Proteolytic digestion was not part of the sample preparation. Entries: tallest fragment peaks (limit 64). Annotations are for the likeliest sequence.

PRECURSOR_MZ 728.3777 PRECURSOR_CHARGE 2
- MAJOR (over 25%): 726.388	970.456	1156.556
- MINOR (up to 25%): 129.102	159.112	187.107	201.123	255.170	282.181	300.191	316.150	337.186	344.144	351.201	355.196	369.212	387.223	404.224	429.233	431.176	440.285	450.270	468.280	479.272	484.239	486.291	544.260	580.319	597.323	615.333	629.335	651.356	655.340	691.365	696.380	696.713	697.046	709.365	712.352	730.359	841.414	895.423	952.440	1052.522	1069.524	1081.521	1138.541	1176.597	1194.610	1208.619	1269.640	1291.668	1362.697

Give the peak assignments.
| m/z | ion |
|---|---|
| 159.112 | a2 |
| 187.107 | b2 |
| 201.123 | IS internal |
| 282.181 | b3-H2O |
| 300.191 | b3 |
| 316.150 | SVE internal |
| 344.144 | VED internal |
| 369.212 | b4-H2O |
| 387.223 | b4 |
| 404.224 | y4 |
| 429.233 | ISVE internal |
| 431.176 | SVED internal |
| 468.280 | b5-H2O |
| 479.272 | PPQR internal |
| 486.291 | b5 |
| 580.319 | PPQRT internal |
| 597.323 | b6-H2O |
| 615.333 | b6 |
| 629.335 | y6 |
| 651.356 | PPQRTA internal |
| 655.340 | b12++ |
| 709.365 | y7-NH3 |
| 712.352 | b7-H2O |
| 726.388 | y7 |
| 730.359 | b7 |
| 841.414 | y8 |
| 952.440 | y9-H2O |
| 970.456 | y9 |
| 1052.522 | b10 |
| 1069.524 | y10 |
| 1138.541 | y11-H2O |
| 1156.556 | y11 |
| 1208.619 | b11 |
| 1269.640 | y12 |
| 1291.668 | b12-H2O |
| 1362.697 | b13-H2O |

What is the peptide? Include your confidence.
SVISVEDPPQRTAG [firm, 99%]